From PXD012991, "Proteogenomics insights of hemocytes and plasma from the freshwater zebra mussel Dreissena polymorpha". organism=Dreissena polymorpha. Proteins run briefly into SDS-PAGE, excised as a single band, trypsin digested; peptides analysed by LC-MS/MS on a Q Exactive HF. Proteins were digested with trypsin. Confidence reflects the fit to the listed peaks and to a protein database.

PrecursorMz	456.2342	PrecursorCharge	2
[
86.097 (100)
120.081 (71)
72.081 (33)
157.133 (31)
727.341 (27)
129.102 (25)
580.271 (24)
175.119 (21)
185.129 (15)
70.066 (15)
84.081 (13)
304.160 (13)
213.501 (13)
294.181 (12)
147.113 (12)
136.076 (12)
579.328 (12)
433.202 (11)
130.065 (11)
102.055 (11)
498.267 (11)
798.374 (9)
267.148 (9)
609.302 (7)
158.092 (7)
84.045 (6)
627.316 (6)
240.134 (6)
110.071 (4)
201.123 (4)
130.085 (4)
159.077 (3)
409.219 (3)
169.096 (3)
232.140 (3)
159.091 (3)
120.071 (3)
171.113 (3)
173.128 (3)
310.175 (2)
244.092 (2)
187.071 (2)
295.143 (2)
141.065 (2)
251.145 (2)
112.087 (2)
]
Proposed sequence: LAFFEER
ID confidence: high
Next best: -
Formula: C43H62N10O12
Monoisotopic mass: 910.4549 Da
Precursor error: -1.1 ppm
Cleavages seen: 6 of 6
Fragment assignments:
[
86.097 (100) "imm(L/I)"
120.081 (71) "imm(F)"
72.081 (33) "unknown"
157.133 (31) "a2"
727.341 (27) "y5"
129.102 (25) "unknown"
580.271 (24) "y4"
175.119 (21) "y1"
185.129 (15) "b2"
70.066 (15) "unknown"
84.081 (13) "unknown"
304.160 (13) "y2"
213.501 (13) "unknown"
294.181 (12) "unknown"
147.113 (12) "unknown"
136.076 (12) "unknown"
579.328 (12) "unknown"
433.202 (11) "y3"
130.065 (11) "unknown"
102.055 (11) "imm(E)"
498.267 (11) "unknown"
798.374 (9) "y6"
267.148 (9) "FF-CO internal"
609.302 (7) "unknown"
158.092 (7) "y1-NH3"
84.045 (6) "imm(E-H2O)"
627.316 (6) "unknown"
240.134 (6) "unknown"
110.071 (4) "unknown"
201.123 (4) "unknown"
130.085 (4) "unknown"
159.077 (3) "unknown"
409.219 (3) "unknown"
169.096 (3) "unknown"
232.140 (3) "unknown"
159.091 (3) "unknown"
120.071 (3) "unknown"
171.113 (3) "unknown"
173.128 (3) "unknown"
310.175 (2) "unknown"
244.092 (2) "unknown"
187.071 (2) "unknown"
295.143 (2) "FF internal"
141.065 (2) "unknown"
251.145 (2) "unknown"
112.087 (2) "imm(R-NH3)"
]